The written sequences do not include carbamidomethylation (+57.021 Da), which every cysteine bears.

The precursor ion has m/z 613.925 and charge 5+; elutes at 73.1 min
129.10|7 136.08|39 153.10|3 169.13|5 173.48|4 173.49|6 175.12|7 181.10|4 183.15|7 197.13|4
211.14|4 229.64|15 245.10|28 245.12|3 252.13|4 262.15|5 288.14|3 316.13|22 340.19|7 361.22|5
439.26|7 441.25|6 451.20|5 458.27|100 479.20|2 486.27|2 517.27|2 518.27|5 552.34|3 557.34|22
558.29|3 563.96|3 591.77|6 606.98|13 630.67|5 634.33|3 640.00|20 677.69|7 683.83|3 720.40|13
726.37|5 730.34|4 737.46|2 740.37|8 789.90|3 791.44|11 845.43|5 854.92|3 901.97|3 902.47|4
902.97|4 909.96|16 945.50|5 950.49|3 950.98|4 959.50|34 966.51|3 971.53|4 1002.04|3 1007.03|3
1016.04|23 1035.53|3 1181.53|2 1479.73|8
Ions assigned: 136.08: immonium Y, 169.13: int VP-CO, 175.12: y1, 183.15: int IP-CO, 197.13: int VP, 211.14: int IP, 229.64: y4++, 245.10: int PM[+15.9949], 245.12: y2-NH3, 262.15: y2, 316.13: int PM[+15.9949]A, 340.19: int PIE, 361.22: y3, 439.26: int PIEV, 441.25: y4-NH3, 458.27: y4, 479.20: int PM[+15.9949]AY, 486.27: y9-CH4SO++, 518.27: y9++, 552.34: int PIEVI, 557.34: y5, 558.29: b5, 563.96: b15+++, 606.98: b16+++, 640.00: b17+++, 677.69: b18+++, 683.83: b12++, 720.40: y6, 730.34: b7, 740.37: b13++, 791.44: y7, 845.43: b15++, 909.96: b16++, 950.49: b17-H2O++, 950.98: b17-NH3++, 959.50: b17++, 971.53: y9-CH4SO, 1007.03: b18-H2O++, 1016.04: b18++, 1035.53: y9, 1181.53: b10, 1479.73: b13
Sequence: DSKNLGDQWHKGIPIEVIPM[+15.9949]AYVPVSR - 0.99
Elemental formula: C138H217N37O40S; Monoisotopic mass: 3064.5804 Da; Matched intensity: 85%; Cleavages seen: 16 of 26; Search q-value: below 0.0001; From protein: Ribose-5-phosphate isomerase (RPIA, P49247); Residues: 201-227; Taxon: Homo sapiens; Measured neutral mass: 3064.589 Da; Order taken from the database: D1-L5, G6-D7, Q8-H10, K11-G12, P14-I15, P19-M20

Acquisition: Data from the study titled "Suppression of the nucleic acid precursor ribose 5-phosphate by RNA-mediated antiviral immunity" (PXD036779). The sample material stems from Homo sapiens. Sample conditions: strain: HEK293 (PKR suppressed); material: cells; time: 48 h after transfection; extract: GFP-Trap pull-down, tryptic digest. Proteins were subjected to digestion with trypsin. MS used: Orbitrap Fusion.